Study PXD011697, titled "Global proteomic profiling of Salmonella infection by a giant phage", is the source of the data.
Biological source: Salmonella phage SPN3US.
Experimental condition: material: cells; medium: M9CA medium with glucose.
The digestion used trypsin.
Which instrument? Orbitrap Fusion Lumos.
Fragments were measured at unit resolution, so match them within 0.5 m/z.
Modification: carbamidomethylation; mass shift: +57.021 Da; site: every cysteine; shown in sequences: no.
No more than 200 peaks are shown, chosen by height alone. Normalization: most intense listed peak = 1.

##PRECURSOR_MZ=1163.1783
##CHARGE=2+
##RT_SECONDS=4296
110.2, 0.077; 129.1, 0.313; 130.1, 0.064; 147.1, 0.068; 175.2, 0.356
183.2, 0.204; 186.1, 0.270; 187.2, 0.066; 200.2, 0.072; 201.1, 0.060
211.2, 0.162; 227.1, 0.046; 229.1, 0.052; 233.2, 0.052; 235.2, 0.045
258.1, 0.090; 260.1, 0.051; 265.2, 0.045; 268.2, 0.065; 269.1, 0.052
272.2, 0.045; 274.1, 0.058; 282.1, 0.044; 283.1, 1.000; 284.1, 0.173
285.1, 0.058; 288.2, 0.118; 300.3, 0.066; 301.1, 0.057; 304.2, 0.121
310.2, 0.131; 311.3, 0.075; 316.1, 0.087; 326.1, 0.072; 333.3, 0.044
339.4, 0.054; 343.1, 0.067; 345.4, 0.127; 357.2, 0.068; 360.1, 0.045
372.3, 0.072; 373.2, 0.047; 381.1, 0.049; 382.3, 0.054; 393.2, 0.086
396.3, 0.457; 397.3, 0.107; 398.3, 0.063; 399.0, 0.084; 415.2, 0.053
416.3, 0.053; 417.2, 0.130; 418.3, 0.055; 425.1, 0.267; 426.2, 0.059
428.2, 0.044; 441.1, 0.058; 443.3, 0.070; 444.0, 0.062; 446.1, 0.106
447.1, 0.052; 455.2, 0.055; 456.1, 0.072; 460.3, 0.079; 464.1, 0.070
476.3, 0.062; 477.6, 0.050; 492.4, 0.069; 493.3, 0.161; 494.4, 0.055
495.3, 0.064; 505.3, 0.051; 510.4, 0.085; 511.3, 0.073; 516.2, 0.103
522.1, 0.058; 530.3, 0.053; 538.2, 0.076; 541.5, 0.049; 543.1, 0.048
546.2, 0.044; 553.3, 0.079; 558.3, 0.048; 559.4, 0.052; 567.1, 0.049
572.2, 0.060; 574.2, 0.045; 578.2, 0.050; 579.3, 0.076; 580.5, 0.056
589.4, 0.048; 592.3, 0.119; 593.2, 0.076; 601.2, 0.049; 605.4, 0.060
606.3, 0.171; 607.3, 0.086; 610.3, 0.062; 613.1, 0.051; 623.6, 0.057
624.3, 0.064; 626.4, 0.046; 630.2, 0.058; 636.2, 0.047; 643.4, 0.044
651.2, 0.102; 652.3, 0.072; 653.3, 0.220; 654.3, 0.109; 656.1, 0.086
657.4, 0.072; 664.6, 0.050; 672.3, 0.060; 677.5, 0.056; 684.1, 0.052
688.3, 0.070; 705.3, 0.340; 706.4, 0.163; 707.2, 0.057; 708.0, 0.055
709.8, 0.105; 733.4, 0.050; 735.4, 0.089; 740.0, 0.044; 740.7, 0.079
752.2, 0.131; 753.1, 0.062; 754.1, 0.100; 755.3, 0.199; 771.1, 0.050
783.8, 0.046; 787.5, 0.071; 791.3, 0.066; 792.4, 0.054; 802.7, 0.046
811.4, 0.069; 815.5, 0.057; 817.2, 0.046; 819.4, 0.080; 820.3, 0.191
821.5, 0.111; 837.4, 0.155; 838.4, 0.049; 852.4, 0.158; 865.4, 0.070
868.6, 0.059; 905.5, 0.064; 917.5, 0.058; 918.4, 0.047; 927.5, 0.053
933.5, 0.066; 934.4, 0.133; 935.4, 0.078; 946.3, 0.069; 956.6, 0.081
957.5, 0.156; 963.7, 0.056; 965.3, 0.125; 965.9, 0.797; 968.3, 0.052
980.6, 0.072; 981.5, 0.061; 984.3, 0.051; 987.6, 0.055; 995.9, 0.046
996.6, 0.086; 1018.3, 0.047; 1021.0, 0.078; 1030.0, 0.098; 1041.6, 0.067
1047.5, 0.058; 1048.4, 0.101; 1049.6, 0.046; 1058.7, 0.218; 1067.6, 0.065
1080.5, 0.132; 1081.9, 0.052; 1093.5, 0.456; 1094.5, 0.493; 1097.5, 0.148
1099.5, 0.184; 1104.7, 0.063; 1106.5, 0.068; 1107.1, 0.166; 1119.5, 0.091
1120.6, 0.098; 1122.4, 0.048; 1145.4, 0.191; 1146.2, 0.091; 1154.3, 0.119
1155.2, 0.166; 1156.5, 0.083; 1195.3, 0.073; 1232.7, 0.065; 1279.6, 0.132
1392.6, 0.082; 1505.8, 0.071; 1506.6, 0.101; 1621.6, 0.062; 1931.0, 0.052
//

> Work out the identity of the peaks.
{"175.2": "y1 +R", "304.2": "y2 +E", "417.2": "y3 +L", "516.2": "y4 +V", "653.3": "y5 +H", "752.2": "y6 +V", "865.4": "y7 +I", "996.6": "y8 +M", "1093.5": "y9 +P", "1392.6": "y12 +NGK", "1505.8": "y13 +I", "965.9": "y17(2+)", "211.2": "b2 +LP", "268.2": "b3 +G", "396.3": "b4 +K", "493.3": "b5 +P", "606.3": "b6 +L", "705.3": "b7 +V", "820.3": "b8 +D", "933.5": "b9 +I", "1047.5": "b10 +N", "1104.7": "b11 +G", "1232.7": "b12 +K", "735.4": "y6-NH3", "476.3": "b5-NH3", "589.4": "b6-NH3", "183.2": "a2", "578.2": "a6", "677.5": "a7", "1154.3": "precursor-H2O(2+)", "397.3": "b4 isotope", "494.4": "b5 isotope", "607.3": "b6 isotope", "654.3": "y5 isotope", "706.4": "b7 isotope", "753.1": "y6 isotope", "821.5": "b8 isotope"}

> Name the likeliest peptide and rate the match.
LPGKPLVDINGKPMIVHVLER (99%)

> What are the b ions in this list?
b2, b3, b4, b5, b6, b7, b8, b9, b10, b11 and b12.